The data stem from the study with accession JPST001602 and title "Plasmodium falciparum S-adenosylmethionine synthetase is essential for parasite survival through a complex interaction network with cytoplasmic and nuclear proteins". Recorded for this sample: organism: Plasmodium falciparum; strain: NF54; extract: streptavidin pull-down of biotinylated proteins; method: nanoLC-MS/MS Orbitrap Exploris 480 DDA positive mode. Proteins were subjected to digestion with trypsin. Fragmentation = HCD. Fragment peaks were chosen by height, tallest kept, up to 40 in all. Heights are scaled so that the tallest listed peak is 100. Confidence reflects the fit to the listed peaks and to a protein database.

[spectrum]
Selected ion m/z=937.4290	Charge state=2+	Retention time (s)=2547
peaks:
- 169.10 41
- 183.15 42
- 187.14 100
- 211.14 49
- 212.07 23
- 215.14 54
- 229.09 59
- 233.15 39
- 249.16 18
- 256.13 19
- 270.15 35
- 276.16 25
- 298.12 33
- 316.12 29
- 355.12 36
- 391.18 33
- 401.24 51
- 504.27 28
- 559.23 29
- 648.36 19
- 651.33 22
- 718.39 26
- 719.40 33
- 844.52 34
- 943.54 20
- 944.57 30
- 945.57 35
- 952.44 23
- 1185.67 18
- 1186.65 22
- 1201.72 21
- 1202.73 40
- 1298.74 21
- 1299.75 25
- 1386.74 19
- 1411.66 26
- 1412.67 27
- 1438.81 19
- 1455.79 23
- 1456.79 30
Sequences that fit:
- NNSFSMLQDWFIDEK (almost certain, 99%)
Molecular formula: C84H120N20O27S; Precursor mass error: +4.4 ppm; Intensity explained: 26%; Backbone bonds with an ion: 8 of 14; Precursor neutral mass: 1872.843 Da; Residues the ladder does not order: S5-Q8, D9-W10, E14-K15
Fragment assignments: 276.16 = y(2)+ +EK, 391.18 = y(3)+ +D, 504.27 = y(4)+ +I, 651.33 = y(5)+ +F, 952.44 = y(7)+ +DW, 1411.66 = y(11)+, 229.09 = b(2)+ +NN, 316.12 = b(3)+ +S, 212.07 = b(2)-NH3+, 298.12 = b(3)-H2O+, 1412.67 = y(11)+ M+1